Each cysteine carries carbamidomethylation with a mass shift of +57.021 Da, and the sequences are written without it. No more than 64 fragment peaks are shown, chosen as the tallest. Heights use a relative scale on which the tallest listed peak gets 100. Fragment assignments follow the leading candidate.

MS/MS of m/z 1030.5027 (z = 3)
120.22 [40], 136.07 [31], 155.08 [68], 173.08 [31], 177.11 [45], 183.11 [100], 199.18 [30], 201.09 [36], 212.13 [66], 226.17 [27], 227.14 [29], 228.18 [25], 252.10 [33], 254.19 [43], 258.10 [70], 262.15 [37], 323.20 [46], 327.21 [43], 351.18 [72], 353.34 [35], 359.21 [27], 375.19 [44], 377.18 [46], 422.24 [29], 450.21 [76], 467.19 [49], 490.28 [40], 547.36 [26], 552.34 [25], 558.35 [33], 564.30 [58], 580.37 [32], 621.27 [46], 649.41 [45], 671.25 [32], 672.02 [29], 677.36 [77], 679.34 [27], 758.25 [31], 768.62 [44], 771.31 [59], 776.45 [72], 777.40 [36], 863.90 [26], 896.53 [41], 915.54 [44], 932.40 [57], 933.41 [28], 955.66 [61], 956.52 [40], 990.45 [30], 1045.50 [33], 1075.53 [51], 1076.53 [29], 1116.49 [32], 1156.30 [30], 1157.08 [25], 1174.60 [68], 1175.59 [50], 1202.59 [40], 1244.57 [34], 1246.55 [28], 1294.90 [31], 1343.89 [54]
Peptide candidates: unassigned

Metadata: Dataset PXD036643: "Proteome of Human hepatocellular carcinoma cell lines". The sample was prepared from Homo sapiens. The sample: run type: fraction series; strain: HCCLM3; material: cultured cells; health: hepatocellular carcinoma; medium: DMEM with 10% fetal bovine serum; extract: whole-cell lysate tryptic peptides, high-pH reversed-phase fractionated; fraction: 6. Proteolysis was carried out with trypsin. The mass spectrometer used was Q Exactive HF, with HCD as the fragmentation method. Fragments were measured at unit resolution, so match them within 0.5 m/z.